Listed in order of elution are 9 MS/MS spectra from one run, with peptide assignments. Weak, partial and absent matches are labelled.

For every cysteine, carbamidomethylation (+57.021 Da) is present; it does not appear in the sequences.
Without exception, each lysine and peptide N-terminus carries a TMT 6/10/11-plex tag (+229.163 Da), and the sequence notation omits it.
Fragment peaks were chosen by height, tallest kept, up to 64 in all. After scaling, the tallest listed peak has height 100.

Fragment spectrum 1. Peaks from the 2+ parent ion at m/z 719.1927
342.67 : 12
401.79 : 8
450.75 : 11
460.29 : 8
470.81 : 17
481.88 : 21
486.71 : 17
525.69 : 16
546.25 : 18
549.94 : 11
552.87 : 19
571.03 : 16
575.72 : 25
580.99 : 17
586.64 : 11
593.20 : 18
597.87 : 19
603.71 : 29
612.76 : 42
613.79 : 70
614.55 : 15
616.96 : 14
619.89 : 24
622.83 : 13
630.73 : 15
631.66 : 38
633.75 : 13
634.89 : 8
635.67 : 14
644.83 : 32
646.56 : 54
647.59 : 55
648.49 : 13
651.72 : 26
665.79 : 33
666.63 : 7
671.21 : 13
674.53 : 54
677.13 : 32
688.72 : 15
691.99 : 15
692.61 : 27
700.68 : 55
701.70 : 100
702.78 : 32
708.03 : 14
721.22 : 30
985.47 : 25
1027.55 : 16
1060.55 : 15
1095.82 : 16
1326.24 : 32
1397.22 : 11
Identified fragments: nothing assigned
Top candidate: unknown

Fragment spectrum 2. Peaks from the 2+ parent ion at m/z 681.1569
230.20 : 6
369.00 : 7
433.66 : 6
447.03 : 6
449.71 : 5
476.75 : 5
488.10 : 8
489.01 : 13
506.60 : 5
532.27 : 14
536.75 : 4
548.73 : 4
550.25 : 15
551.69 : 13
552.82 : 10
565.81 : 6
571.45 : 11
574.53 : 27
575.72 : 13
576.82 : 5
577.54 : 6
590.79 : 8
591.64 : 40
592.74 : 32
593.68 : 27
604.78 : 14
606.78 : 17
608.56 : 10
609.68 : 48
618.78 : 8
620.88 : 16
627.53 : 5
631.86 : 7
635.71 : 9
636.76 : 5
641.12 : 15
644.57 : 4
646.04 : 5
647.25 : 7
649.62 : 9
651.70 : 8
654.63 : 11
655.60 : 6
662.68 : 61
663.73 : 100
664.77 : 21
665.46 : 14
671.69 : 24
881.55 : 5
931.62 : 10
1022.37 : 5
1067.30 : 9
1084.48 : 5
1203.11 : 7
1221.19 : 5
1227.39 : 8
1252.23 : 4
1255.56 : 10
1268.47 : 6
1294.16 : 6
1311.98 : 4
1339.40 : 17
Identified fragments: nothing assigned
Top candidate: not identified

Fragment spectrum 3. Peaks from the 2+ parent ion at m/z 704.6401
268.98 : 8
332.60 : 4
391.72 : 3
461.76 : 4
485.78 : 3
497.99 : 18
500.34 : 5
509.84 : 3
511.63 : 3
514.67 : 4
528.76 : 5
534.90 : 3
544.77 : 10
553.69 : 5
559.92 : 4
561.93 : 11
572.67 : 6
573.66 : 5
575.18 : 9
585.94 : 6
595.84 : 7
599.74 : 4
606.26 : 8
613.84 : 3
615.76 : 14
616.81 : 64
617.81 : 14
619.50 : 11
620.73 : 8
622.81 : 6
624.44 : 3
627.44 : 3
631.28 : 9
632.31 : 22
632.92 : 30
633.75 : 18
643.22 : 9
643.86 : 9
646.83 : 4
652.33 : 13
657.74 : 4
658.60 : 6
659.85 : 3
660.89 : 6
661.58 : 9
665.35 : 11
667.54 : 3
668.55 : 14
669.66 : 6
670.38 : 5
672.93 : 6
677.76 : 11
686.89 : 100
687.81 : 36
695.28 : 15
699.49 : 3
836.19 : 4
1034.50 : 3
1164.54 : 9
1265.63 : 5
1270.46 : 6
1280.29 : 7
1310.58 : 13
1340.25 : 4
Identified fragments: nothing assigned
Top candidate: unassigned

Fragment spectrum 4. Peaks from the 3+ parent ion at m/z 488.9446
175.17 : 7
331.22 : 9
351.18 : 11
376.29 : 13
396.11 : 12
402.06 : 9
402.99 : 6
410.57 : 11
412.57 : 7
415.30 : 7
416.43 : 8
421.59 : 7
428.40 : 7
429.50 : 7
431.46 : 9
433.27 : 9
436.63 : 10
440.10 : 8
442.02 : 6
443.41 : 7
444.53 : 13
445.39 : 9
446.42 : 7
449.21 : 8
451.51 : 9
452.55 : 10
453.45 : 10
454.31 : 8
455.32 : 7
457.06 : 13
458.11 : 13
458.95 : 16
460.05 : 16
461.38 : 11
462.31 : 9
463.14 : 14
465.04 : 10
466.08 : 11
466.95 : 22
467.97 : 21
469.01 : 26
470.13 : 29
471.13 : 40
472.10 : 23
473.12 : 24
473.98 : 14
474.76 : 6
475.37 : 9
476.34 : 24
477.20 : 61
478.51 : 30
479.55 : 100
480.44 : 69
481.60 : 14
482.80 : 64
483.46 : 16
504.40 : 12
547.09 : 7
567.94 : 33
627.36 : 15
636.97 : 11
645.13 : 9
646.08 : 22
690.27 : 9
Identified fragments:
| m/z | ion |
|---|---|
| 175.17 | y1+ |
| 331.22 | y2+ |
| 396.11 | y6++ |
| 466.95 | b4++ |
| 482.80 | precursor-H2O+++ |
| 567.94 | b6++ |
| 646.08 | b7++ |
Top candidate: KSEESDRR, 85%; alternatively none of these, 15%

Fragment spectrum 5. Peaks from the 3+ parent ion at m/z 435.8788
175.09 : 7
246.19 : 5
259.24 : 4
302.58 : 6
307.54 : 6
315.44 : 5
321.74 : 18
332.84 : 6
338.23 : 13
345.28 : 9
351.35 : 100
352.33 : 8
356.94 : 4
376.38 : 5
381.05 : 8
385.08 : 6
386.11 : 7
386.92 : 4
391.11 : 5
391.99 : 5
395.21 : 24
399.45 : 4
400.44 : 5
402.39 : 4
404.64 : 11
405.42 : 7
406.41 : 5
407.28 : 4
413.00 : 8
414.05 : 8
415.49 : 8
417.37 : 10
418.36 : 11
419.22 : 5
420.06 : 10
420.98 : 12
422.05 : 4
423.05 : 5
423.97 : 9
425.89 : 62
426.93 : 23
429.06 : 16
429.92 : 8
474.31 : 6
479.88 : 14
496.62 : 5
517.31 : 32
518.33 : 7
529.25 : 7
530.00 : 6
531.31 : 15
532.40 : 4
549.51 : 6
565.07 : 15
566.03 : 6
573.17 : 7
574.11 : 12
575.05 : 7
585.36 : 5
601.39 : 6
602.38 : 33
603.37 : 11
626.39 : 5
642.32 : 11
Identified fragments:
| m/z | ion |
|---|---|
| 175.09 | y1+ |
| 246.19 | y2+ |
| 321.74 | b3++ |
| 395.21 | b4++ |
| 420.06 | y4+ |
| 517.31 | y5+ |
| 518.33 | y5+ isotope |
| 642.32 | b3+ |
Top candidate: CDHFPSSAR, 65%; alternatively none of these, 35%

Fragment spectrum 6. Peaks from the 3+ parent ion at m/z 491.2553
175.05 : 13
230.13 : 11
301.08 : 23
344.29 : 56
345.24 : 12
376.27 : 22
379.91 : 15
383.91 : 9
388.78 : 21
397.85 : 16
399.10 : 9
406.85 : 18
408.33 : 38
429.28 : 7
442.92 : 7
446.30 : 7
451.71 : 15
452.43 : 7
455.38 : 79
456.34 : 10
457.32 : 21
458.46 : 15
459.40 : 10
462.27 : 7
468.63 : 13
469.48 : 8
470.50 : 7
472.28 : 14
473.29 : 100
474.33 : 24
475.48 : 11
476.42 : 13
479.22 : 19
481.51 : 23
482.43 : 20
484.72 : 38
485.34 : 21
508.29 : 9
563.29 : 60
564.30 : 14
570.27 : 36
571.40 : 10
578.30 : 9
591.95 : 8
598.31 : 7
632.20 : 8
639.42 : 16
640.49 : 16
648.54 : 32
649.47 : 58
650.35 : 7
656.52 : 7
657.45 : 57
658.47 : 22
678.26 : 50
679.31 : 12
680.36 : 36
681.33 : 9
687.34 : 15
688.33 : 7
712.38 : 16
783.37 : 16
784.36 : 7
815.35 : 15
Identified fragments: nothing assigned
Top candidate: no peptide assigned

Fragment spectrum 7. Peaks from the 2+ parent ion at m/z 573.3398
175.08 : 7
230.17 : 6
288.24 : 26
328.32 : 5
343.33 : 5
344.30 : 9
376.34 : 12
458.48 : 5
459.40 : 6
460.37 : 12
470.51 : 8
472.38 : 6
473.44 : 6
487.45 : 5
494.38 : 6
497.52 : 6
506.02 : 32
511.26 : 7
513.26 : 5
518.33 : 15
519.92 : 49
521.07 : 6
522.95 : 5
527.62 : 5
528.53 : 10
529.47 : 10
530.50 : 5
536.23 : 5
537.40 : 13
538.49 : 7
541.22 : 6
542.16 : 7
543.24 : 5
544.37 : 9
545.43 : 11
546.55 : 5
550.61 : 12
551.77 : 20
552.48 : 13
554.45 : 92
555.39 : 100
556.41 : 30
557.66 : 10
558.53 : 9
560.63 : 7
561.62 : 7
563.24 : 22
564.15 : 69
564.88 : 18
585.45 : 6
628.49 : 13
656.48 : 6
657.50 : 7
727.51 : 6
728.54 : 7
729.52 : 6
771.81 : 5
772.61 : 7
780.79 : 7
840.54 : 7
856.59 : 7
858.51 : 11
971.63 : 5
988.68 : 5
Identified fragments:
| m/z | ion |
|---|---|
| 175.08 | y1+ |
| 288.24 | y2+ |
| 343.33 | b1+ |
| 472.38 | b2+ |
| 544.37 | y5-NH3+ |
| 564.15 | precursor-H2O++ |
| 585.45 | b3+ |
| 656.48 | y6-H2O+ |
| 840.54 | b6-H2O+ |
| 858.51 | b6+ |
| 971.63 | b7+ |
Top candidate: LEIESGLR, 50%; alternatively none of these, 50%

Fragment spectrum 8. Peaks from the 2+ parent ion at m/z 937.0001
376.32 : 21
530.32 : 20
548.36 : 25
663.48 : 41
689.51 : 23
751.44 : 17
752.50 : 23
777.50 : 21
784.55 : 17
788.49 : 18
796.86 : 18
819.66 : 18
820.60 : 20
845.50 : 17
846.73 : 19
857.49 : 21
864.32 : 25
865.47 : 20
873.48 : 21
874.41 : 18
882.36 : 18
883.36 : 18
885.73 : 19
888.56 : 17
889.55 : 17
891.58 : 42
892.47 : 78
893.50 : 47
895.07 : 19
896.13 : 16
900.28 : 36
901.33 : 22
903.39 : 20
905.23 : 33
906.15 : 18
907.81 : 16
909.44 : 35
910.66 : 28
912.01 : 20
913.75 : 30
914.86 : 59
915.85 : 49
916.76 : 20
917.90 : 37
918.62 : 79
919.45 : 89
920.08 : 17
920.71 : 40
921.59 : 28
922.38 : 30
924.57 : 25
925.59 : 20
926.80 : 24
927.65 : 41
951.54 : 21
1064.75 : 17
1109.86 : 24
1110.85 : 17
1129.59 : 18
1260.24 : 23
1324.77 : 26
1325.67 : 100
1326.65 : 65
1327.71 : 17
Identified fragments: nothing assigned
Top candidate: no peptide assigned

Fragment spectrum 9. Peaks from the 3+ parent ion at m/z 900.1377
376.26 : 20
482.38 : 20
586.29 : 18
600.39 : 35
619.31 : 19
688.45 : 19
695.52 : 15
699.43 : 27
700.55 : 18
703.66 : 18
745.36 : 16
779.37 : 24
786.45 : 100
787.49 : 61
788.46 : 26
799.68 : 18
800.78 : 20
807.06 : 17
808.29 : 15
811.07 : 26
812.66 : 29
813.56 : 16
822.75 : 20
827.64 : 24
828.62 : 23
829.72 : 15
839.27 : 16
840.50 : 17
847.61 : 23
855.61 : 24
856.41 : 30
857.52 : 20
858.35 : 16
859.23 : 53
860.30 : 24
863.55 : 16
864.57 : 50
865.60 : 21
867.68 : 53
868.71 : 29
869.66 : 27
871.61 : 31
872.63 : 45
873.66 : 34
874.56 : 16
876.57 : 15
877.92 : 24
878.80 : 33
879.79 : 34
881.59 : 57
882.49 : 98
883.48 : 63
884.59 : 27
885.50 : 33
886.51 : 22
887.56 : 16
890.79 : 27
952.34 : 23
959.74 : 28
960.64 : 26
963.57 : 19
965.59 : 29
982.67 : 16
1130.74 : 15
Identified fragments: nothing assigned
Top candidate: unassigned

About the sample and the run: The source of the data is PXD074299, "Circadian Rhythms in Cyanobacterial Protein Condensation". The specimen is from Synechococcus elongatus PCC 7942 = FACHB-805. The study asks how the circadian clock controls glycogen metabolism in the cyanobacterium Synechococcus elongatus PCC 7942, focusing on rhythmic condensation of glycogen synthase GlgA. Cells collected at dawn and dusk were separated into insoluble pellet and soluble supernatant fractions, and their proteomes were compared by TMT-labelled quantitative proteomics. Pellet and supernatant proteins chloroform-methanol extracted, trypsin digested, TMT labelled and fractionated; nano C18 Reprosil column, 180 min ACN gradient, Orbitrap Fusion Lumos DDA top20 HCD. Experimental condition: strain: PCC 7942; time: dawn; extract: soluble supernatant fraction. Protease used: trypsin. Fragmentation by CID; spectra measured on Orbitrap Fusion Lumos. Fragment masses are of low resolution, good to about 0.5 m/z.